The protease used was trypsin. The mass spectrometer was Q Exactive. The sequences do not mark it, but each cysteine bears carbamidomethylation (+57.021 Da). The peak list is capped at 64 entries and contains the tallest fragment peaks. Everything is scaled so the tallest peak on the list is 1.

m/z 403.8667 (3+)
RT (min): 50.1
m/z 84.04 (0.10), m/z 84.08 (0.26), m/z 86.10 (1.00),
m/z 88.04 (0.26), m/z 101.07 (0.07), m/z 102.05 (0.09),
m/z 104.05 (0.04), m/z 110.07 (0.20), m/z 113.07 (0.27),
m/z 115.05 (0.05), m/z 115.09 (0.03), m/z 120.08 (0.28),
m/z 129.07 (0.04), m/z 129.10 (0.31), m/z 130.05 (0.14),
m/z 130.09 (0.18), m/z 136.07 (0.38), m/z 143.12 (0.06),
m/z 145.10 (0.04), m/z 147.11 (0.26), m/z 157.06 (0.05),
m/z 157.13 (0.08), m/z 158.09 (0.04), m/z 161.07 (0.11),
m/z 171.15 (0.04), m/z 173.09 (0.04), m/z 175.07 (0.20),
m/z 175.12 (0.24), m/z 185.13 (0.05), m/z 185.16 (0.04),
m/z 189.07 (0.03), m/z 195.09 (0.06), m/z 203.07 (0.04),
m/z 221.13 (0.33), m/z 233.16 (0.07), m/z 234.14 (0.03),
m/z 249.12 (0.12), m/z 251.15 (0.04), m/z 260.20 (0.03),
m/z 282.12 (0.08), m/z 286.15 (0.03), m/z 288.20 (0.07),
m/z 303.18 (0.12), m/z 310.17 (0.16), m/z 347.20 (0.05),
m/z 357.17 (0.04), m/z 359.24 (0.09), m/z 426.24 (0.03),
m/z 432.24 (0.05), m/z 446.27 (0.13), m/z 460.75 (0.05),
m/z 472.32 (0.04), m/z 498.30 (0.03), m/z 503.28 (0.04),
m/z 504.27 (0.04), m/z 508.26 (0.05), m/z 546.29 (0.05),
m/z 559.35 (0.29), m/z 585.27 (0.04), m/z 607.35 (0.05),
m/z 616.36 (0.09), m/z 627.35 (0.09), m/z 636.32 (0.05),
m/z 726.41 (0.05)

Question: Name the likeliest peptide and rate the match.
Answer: DSSGHVGFIYK
P(correct): 99%

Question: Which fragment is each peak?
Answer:
* 147.11 = y1
* 310.17 = y2
* 627.35 = y5
* 726.41 = y6
* 432.24 = y7^2
* 460.75 = y8^2
* 504.27 = y9^2
* 203.07 = b2
* 129.10 = y1-H2O
* 130.09 = y1-NH3
* 88.04 = a1
* 175.07 = a2
* 195.09 = int. GH
* 282.12 = int. SGH
* 84.08 = immonium K-NH3
* 86.10 = immonium L/I
* 110.07 = immonium H
* 120.08 = immonium F
* 136.07 = immonium Y

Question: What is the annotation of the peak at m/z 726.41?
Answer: Peak at m/z 726.41, assigned y6: the last 6 residues (VGFIYK), charge 1+.

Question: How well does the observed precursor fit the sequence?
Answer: m/z calculated: 403.8681. Resulting error: -3.6 ppm.

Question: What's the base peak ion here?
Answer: Ion immonium L/I is the peak at m/z 86.10: the immonium ion of leucine or isoleucine.

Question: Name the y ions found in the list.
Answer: y1, y2, y5, y6, y7, y8 and y9.